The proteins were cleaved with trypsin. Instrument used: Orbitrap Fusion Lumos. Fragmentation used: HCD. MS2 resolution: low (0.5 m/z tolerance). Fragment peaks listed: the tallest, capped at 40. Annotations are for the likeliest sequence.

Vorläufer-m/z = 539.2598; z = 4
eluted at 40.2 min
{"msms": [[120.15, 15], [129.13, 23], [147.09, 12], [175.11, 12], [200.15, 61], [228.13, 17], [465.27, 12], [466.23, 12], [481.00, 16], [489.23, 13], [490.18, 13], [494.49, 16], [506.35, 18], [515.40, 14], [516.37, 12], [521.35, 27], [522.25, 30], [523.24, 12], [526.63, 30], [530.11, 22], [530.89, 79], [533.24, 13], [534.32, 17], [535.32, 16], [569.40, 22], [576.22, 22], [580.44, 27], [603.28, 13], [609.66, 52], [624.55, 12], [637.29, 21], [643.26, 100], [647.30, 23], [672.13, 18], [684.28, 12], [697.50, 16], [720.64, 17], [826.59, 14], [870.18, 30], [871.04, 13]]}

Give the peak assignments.
175.11 (y1), 489.23 (y4), 576.22 (y5), 647.30 (y6), 697.50 (y13 2+), 826.59 (y15 2+), 870.18 (y16 2+), 609.66 (y17 3+), 643.26 (y18 3+), 228.13 (b2), 530.89 (b10 2+), 522.25 (b10-H2O 2+), 200.15 (a2)

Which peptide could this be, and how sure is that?
NLTSSEETKADETTASGKER [99%]

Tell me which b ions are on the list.
b2 and b10.